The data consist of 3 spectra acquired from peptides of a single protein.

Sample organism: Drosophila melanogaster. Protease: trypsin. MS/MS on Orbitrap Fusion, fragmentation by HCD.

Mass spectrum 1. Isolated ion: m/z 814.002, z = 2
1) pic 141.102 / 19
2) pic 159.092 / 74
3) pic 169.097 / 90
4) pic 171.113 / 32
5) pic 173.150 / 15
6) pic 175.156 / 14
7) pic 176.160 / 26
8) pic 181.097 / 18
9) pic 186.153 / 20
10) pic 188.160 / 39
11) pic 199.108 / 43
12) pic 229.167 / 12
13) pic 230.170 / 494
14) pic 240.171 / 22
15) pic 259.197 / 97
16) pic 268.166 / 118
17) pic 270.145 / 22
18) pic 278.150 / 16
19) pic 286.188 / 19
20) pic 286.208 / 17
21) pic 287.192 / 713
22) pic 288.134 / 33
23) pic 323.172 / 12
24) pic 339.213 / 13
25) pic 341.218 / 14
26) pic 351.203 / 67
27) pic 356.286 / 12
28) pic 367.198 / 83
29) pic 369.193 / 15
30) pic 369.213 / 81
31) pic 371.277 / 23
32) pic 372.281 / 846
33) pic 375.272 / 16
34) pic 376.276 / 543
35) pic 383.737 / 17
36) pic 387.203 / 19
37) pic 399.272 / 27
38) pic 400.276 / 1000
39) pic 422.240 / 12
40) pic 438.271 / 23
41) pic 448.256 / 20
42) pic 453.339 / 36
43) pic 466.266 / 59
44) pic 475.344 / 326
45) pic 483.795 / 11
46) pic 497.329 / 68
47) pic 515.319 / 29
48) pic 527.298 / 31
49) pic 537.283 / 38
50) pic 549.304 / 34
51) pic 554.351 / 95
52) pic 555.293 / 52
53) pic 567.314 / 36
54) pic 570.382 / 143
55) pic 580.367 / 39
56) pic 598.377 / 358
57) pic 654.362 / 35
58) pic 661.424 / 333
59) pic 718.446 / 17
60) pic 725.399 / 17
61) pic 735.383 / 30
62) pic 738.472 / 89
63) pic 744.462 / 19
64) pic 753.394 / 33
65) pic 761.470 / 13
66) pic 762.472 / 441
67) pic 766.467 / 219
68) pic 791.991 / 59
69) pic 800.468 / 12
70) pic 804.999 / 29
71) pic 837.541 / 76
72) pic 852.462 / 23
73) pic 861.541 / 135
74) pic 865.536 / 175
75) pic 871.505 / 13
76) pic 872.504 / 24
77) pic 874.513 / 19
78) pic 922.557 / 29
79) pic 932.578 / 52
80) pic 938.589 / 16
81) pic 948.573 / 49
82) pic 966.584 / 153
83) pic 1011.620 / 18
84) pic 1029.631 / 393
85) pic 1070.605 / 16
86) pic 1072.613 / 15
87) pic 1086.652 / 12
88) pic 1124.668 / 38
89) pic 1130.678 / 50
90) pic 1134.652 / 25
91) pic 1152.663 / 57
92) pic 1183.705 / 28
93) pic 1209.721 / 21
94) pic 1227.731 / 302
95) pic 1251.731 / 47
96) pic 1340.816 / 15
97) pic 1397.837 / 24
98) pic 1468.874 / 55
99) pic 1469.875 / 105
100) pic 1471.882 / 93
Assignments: 141.10 internal-PA-CO, 159.09 immonium W, 169.10 internal-PA, 171.11 internal-AV, 181.10 internal-PT-H2O, 199.11 internal-PT, 230.17 cleaved tag, 259.20 a1, 268.17 internal-PAV, 270.15 internal-TPA, 287.19 b1, 288.13 internal-TW, 367.20 internal-PTPA, 369.19 internal-VTW-H2O, 369.21 internal-TPAV, 372.28 a2, 376.28 y1, 387.20 internal-VTW, 400.28 b2, 466.27 internal-PTPAV, 475.34 y2, 497.33 b3, 515.32 y7²⁺, 555.29 internal-PAVTW, 567.31 internal-PTPAVT, 570.38 a4, 580.37 b4-H2O, 598.38 b4, 654.36 internal-PAVTWV, 661.42 y3, 738.47 a6, 744.46 y4-H2O, 762.47 y4, 766.47 b6, 805.00 p-H2O²⁺, 837.54 a7, 861.54 y5, 865.54 b7, 932.58 y6, 938.59 a8, 948.57 b8-H2O, 966.58 b8, 1011.62 y7-H2O, 1029.63 y7, 1124.67 a9, 1130.68 y8, 1134.65 b9-H2O, 1152.66 b9, 1209.72 y9-H2O, 1227.73 y9, 1251.73 b10, 1340.82 y10
Suggested sequence: [TMT6plex]-GLPTPAVTWVK[TMT6plex]
Posterior probability: 99%
Not ruled out: n/a

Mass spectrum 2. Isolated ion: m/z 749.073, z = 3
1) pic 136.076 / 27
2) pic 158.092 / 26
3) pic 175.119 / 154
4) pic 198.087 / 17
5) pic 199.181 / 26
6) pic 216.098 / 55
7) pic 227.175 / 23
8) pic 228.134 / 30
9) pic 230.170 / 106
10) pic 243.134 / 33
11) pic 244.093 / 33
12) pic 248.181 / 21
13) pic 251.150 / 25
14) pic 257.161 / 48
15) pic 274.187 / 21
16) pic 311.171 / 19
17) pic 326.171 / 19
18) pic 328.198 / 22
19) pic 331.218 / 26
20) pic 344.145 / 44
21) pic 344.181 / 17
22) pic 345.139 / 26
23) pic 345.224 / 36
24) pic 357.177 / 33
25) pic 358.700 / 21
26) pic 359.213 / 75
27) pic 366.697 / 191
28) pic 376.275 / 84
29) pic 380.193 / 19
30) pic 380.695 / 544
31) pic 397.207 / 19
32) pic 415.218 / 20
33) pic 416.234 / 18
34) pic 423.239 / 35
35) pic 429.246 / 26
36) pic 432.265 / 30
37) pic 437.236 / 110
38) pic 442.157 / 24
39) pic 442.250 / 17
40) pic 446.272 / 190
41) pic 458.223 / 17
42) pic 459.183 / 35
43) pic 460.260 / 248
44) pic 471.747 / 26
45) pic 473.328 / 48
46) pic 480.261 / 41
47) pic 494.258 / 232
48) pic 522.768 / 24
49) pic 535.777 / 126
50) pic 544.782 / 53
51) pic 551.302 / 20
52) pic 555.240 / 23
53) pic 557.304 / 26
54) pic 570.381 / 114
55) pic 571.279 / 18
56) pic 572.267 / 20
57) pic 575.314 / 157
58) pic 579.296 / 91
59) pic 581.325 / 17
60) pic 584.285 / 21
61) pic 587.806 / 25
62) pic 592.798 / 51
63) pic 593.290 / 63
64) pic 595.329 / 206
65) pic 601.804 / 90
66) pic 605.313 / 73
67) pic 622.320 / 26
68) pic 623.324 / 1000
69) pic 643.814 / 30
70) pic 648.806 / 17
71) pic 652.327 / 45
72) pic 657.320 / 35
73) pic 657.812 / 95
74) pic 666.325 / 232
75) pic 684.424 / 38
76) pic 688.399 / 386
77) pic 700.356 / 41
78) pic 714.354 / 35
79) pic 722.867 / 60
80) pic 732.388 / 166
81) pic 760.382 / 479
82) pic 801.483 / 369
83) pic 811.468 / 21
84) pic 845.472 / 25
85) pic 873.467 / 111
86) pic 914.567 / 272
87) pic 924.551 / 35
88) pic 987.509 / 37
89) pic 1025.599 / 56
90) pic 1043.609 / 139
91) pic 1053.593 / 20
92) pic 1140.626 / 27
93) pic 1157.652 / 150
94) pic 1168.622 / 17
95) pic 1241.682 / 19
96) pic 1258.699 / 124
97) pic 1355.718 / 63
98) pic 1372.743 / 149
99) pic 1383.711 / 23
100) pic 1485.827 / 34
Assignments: 136.08 immonium Y, 158.09 y1-NH3, 175.12 y1, 198.09 internal-NT-H2O, 199.18 internal-LI-CO, 216.10 internal-NT, 227.18 internal-LI, 228.13 internal-LN, 230.17 cleaved tag, 243.13 internal-EL, 244.09 internal-NE, 251.15 internal-HL, 257.16 y2-NH3, 274.19 y2, 326.17 internal-LET-H2O, 328.20 y3-NH3, 331.22 a1, 344.18 internal-LET, 345.14 internal-TNE, 345.22 y3, 357.18 internal-NEL, 359.21 b1, 380.70 b4²⁺, 415.22 internal-LETA, 429.25 y4-NH3, 432.27 a2, 437.24 b5²⁺, 442.25 b2-H2O, 446.27 y4, 458.22 internal-TNEL, 459.18 internal-NTNE, 460.26 b2, 494.26 b6²⁺, 535.78 b7-H2O²⁺, 544.78 b7²⁺, 557.30 y5-H2O, 575.31 y5, 592.80 b8-H2O²⁺, 593.29 b8-NH3²⁺, 595.33 a3, 601.80 b8²⁺, 605.31 b3-H2O, 623.32 b3, 657.32 b9-H2O²⁺, 657.81 b9-NH3²⁺, 666.33 b9²⁺, 688.40 y6, 714.35 b10-NH3²⁺, 722.87 b10²⁺, 732.39 a4, 760.38 b4, 801.48 y7, 845.47 a5, 873.47 b5, 914.57 y8, 987.51 b6, 1025.60 y9-H2O, 1043.61 y9, 1140.63 y10-NH3, 1157.65 y10, 1241.68 y11-NH3, 1258.70 y11, 1355.72 y12-NH3, 1372.74 y12, 1485.83 y13
Suggested sequence: [TMT6plex]-ETYHLNTNELILETAVR
Posterior probability: 99%
Not ruled out: n/a

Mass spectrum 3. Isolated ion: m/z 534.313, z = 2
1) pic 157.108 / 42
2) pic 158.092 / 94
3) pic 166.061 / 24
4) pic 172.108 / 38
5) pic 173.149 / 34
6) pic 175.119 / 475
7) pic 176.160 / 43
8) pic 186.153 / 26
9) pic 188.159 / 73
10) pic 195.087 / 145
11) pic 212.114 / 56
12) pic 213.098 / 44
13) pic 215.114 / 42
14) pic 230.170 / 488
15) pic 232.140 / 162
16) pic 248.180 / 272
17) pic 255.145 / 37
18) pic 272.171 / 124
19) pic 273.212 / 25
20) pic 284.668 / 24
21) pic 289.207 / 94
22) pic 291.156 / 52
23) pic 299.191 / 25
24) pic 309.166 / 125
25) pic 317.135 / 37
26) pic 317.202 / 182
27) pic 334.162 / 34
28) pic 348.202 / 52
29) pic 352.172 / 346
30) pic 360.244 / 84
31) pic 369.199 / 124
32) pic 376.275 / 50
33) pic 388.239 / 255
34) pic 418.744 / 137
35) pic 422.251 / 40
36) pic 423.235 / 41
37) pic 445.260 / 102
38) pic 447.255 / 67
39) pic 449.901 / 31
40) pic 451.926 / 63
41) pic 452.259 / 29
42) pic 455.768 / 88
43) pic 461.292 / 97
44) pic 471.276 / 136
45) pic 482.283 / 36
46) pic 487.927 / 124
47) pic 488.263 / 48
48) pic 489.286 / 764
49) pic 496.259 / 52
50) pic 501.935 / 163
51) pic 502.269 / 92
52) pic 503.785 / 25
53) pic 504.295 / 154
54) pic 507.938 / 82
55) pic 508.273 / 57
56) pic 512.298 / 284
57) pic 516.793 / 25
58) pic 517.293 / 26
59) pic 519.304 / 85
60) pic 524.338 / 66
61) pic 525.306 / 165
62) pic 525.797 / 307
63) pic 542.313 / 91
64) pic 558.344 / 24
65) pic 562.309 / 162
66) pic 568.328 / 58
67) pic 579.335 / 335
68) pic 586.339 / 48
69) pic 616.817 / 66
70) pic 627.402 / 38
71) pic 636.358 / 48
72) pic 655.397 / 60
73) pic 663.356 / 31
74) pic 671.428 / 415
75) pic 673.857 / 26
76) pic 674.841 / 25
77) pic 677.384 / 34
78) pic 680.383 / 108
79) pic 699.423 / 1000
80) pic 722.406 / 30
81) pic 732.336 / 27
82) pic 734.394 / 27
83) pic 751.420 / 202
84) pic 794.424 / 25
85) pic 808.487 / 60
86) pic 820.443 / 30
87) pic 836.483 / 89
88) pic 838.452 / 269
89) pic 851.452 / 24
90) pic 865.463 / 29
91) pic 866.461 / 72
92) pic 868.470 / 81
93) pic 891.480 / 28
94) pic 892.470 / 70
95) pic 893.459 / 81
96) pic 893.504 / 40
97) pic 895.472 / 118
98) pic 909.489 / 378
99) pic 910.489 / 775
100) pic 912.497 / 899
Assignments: 157.11 y1-H2O, 158.09 y1-NH3, 175.12 y1, 195.09 internal-HG, 215.11 y2-NH3, 230.17 cleaved tag, 232.14 y2, 289.21 a1, 317.20 b1, 348.20 internal-PIH, 352.17 y3-NH3, 360.24 a2, 369.20 y3, 388.24 b2, 418.74 b6²⁺, 447.26 b7²⁺, 461.29 a3, 471.28 b3-H2O, 482.28 y4, 489.29 b3, 525.31 p-H2O²⁺, 525.80 p-NH3²⁺, 558.34 a4, 562.31 y5-NH3, 568.33 b4-H2O, 579.34 y5, 586.34 b4, 663.36 y6-NH3, 671.43 a5, 680.38 y6, 699.42 b5, 734.39 y7-NH3, 751.42 y7, 808.49 a6, 836.48 b6, 893.50 b7
Suggested sequence: [TMT6plex]-SATPIHGR
Posterior probability: 99%
Not ruled out: n/a

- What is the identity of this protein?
  Stretchin-Mlck, isoform R (Strn-Mlck, A1ZA73).